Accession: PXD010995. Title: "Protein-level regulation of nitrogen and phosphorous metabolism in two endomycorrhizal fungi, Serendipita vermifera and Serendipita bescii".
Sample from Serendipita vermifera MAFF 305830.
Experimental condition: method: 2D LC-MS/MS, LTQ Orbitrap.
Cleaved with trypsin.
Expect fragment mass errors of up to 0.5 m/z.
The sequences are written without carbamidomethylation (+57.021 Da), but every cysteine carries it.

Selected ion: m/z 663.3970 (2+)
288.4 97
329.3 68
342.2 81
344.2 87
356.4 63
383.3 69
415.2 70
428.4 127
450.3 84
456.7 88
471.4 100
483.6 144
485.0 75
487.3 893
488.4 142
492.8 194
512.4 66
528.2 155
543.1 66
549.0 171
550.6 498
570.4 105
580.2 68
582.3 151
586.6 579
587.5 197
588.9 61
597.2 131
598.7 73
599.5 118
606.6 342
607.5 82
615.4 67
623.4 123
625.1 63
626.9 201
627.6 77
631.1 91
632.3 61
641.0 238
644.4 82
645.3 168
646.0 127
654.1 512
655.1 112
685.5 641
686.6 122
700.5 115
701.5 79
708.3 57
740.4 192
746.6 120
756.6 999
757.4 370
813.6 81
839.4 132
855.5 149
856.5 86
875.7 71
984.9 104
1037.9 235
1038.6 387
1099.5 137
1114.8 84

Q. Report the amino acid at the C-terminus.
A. That is arginine (R).

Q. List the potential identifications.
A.
1) IIDEVAVVPSKR (prob. 99%)

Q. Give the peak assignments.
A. 487.3 y4+ | 586.6 y5+ | 685.5 y6+ | 756.6 y7+ | 855.5 y8+ | 428.4 y8++ | 492.8 y9++ | 1099.5 y10+ | 550.6 y10++ | 342.2 b3+ | 471.4 b4+ | 570.4 b5+ | 740.4 b7+ | 839.4 b8+ | 623.4 b6-H2O+ | 654.1 precursor-H2O++ | 488.4 y4+ isotope | 587.5 y5+ isotope | 686.6 y6+ isotope | 757.4 y7+ isotope | 856.5 y8+ isotope

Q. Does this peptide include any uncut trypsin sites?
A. 1, after K11.

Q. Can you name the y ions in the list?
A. y4, y5, y6, y7, y8, y9 and y10.

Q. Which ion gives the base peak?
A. The ion y7+ gives the peak at m/z 756.6; it corresponds to the last 7 residues (AVVPSKR), charge 1+.